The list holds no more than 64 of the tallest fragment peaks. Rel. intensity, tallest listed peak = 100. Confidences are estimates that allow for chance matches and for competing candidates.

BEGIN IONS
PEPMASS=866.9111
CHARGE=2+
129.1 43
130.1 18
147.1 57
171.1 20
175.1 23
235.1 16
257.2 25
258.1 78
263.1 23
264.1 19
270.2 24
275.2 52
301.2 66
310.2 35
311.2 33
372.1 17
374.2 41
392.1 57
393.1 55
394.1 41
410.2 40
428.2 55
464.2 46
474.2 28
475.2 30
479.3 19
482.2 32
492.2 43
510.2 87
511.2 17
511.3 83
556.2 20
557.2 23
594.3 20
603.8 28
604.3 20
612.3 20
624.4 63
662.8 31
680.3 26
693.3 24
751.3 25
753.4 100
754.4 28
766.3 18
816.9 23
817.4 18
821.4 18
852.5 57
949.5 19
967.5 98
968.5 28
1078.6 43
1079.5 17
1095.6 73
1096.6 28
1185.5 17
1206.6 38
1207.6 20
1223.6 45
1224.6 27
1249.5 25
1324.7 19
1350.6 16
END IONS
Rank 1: [+42.0106]-KGT[+79.9663]LTEGGTQKTFDK
Confidence: 90%
Also possible: none in contention
Modifications: acetylation on the N-terminus and phosphorylation on T3 | Matched intensity: 33% | Bond coverage: 7 of 14 | Source protein: Coagulation factor V (F5, P12259) | Location: 195-209 | Species: Homo sapiens | Neutral mass: 1731.808 Da
Labelled peaks:
mz,ion
129.1,y1-H2O
147.1,y1
171.1,b1
510.2,y4
511.2,y4 13C
556.2,y10^2
612.3,b11^2
662.8,y12^2 or b12^2
753.4,y13^2
766.3,y6
949.5,b9-H2O
967.5,b9
968.5,b9 13C
1095.6,b10
1096.6,b10 13C
1223.6,b11
1224.6,b11 13C
1324.7,y12 or b12

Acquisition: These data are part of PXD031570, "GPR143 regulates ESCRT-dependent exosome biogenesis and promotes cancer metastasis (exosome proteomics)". The sample was sourced from Homo sapiens. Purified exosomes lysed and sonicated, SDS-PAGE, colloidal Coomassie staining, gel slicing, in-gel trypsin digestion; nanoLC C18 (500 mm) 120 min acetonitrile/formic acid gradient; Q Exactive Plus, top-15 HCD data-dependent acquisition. Experimental condition: strain: MCF7; material: exosomes. Fragment m/z values are accurate only to about 0.5.